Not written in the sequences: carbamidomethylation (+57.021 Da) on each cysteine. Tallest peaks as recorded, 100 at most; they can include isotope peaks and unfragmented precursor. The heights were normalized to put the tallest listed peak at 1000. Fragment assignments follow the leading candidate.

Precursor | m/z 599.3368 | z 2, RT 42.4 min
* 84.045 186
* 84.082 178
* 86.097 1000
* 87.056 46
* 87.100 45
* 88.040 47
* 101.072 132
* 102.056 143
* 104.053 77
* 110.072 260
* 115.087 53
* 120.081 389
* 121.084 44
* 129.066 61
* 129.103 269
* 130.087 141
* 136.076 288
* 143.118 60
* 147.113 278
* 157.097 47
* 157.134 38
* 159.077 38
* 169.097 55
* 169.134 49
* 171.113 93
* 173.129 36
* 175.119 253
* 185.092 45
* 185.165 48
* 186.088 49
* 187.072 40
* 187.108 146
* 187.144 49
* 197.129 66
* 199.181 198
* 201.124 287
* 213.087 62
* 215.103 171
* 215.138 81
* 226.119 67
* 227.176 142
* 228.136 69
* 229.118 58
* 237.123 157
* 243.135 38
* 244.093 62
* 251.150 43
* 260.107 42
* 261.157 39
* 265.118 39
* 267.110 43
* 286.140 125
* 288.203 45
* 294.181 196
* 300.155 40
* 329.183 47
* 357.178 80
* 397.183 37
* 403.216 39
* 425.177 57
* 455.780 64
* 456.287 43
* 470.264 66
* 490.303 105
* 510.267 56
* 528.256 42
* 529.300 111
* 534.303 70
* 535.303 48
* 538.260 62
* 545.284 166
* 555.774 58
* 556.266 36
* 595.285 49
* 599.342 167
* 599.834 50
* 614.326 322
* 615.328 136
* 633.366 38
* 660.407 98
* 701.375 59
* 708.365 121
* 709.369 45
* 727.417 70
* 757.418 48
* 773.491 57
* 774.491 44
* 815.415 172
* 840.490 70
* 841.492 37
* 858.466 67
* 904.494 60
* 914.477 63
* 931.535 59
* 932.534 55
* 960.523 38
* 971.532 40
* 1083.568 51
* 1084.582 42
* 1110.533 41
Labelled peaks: 147.113 = y1; 294.181 = y2; 490.303 = y4; 660.407 = y6; 773.491 = y7; 455.780 = y8++; 159.077 = b2; 425.177 = b4; 538.260 = b5; 595.285 = b6; 708.365 = b7; 403.216 = b8++; 904.494 = b9; 129.103 = y1-H2O; 130.087 = y1-NH3; 397.183 = a4; 510.267 = a5; 84.045 = E-H2O immonium; 84.082 = K-NH3 immonium; 86.097 = L/I immonium; 102.056 = E immonium; 110.072 = H immonium; 120.081 = F immonium; 87.100 = L/I immonium isotope; 121.084 = F immonium isotope; 709.369 = b7 isotope; 774.491 = y7 isotope
Call: GTEHLGLPVFK
How sure: very high
PTMs: none; Formula: C56H88N14O15; Theoretical neutral mass: 1196.6554 Da; Error: +3.1 ppm; Bonds covered: 9 of 10; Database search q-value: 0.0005; Measured neutral mass: 1196.659 Da; Peptide ends: one end was not made by the enzyme; Stretches of unproven order: G1-T2

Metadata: Enzymatic digestion was performed using trypsin. The peptide ions were fragmented by HCD.